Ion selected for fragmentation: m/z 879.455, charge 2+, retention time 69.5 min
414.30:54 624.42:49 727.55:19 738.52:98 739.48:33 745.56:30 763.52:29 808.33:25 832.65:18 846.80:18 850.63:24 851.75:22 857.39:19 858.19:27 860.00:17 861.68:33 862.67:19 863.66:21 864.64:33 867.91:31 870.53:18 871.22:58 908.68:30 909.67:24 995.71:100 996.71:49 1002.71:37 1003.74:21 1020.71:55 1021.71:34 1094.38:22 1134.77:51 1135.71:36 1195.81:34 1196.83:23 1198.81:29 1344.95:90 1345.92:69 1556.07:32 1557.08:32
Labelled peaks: 995.71 (y10), 738.52 (y7), 1344.95 (b14), 1345.92 (b14 isotope), 1020.71 (b11), 414.30 (y4), 1134.77 (b12), 624.42 (y6), 996.71 (y10 isotope), 1002.71 (b11-H2O), 1135.71 (b12 isotope), 1195.81 (y12), 1021.71 (b11 isotope), 739.48 (y7 isotope), 1557.08 (b16 isotope), 1556.07 (b16), 908.68 (y9), 745.56 (b8-H2O), 763.52 (b8), 850.63 (b9), 1196.83 (y12 isotope), 1003.74 (b11-H2O isotope), 870.53 (p-H2O²⁺), 832.65 (b9-H2O)
Sequence: FSTGGLSISGLNPLPNPS
Estimated confidence: probable
Modifications: none
Monoisotopic mass: 1756.8996 Da
Intensity explained: 71%
Bond coverage: 7 of 17
Species: Mus musculus

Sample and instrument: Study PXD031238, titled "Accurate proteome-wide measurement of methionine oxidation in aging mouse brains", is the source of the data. Origin (species): Mus musculus. Proteins were subjected to digestion with trypsin. Mass spectrometer Orbitrap Fusion Lumos, fragmentation CID. The fragment scans are low resolution (about ±0.5 m/z).